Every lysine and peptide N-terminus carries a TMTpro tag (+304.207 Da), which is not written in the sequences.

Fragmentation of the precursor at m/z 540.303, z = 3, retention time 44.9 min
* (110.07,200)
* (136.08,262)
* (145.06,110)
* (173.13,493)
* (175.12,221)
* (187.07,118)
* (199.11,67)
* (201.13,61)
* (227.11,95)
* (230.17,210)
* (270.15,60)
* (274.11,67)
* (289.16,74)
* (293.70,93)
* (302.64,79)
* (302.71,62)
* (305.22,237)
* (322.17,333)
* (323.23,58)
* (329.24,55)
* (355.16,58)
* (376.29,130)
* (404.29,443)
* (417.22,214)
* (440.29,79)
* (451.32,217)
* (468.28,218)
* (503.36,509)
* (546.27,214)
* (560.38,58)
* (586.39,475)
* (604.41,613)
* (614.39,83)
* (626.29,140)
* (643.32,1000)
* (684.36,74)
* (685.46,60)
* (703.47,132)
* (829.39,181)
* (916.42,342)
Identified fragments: {"145.06": "internal-SG", "173.13": "internal-VT-CO", "175.12": "y1", "187.07": "internal-GE", "199.11": "internal-EP-CO", "201.13": "internal-VT", "227.11": "internal-EP", "274.11": "internal-SGE", "289.16": "y2", "305.22": "tag ion", "322.17": "y5++", "355.16": "internal-PEQ", "376.29": "a1", "404.29": "b1", "417.22": "y3", "503.36": "b2", "546.27": "y4", "586.39": "b3-H2O", "604.41": "b3", "626.29": "y5-NH3", "643.32": "y5", "685.46": "b4-H2O", "703.47": "b4", "829.39": "y7", "916.42": "y8"}
Peptide matches:
  VVTVSGEPEQNR (prob. 0.99)
Modifications: only the fixed ones
Elemental formula: C62[13C]7H116N18[15N]2O24
Protein match: RNA-binding protein Nova-1 (Nova1, Q9JKN6)
Residues the ladder does not order: G6-E7

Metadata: Sample: Mus musculus. For digestion, trypsin was used. The instrument in this experiment was Q Exactive HF-X; ions were fragmented by HCD.